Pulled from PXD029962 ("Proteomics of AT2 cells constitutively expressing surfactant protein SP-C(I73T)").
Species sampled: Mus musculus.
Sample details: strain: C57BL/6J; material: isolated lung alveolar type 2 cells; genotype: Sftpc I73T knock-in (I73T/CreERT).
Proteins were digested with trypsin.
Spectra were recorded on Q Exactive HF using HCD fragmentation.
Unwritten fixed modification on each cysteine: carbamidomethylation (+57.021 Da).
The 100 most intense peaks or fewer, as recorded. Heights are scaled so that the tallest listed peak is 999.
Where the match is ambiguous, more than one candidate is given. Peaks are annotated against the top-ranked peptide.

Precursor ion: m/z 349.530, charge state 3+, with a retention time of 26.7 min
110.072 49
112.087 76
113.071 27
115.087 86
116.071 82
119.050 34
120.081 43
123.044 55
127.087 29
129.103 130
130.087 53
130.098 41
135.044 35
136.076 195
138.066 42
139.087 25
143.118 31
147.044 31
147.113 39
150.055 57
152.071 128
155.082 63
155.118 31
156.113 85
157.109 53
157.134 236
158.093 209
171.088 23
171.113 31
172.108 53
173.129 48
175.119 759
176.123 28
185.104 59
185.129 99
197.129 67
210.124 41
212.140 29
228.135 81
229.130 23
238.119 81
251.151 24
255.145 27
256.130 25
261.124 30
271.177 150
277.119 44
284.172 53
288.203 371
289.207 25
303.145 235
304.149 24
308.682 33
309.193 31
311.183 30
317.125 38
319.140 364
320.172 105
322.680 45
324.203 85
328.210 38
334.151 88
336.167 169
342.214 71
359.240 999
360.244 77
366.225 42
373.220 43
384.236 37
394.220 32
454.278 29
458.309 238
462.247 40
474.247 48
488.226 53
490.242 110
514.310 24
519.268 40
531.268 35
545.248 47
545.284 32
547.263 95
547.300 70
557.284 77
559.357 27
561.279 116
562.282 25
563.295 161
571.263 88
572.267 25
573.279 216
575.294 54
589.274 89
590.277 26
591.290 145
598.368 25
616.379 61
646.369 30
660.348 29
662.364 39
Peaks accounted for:
m/z 175.12: y1
m/z 288.20: y2
m/z 458.31: y4
m/z 559.36: y5
m/z 616.38: y6
m/z 157.11: y1-H2O
m/z 158.09: y1-NH3
m/z 271.18: y2-NH3
m/z 598.37: y6-H2O
m/z 112.09: immonium R-NH3
m/z 176.12: y1 M+1
m/z 289.21: y2 M+1
Best candidate: VMAEGTAVLR
ID confidence: 75%
Also possible: VMAEGTVALR 15%
Two adjacent residues could be the other way round.